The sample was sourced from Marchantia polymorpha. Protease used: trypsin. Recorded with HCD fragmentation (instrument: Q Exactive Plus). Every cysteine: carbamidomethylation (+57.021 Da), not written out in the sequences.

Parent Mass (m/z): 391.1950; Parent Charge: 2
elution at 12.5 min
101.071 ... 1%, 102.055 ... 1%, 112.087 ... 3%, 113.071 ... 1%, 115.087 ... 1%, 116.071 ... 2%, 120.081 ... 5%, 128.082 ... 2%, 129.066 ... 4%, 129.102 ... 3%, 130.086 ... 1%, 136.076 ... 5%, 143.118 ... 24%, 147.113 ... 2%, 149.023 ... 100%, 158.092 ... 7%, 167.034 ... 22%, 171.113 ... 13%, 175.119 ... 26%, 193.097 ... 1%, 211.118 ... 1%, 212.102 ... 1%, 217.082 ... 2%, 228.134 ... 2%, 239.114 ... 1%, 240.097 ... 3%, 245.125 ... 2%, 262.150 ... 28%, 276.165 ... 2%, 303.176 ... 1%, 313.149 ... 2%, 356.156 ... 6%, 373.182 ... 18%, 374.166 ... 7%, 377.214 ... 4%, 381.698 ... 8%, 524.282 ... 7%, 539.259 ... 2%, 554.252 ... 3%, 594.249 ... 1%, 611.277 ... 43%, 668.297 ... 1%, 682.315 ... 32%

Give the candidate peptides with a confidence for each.
  VAGYSER: 90%
  VAGYESR: 5%

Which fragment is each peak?
ion	m/z
y1	175.119
y4	554.252
y5	611.277
y6	682.315
b2	171.113
b3	228.134
y1-NH3	158.092
y3-NH3	374.166
y5-NH3	594.249
b4-H2O	373.182
a2	143.118
int AG-CO	101.071
int AG	129.066
int SE	217.082
E immonium	102.055
R-NH3 immonium	112.087
Y immonium	136.076

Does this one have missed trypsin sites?
Zero.

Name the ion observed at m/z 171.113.
m/z 171.113 is labelled b2, which refers to the first 2 residues (VA), charge 1+.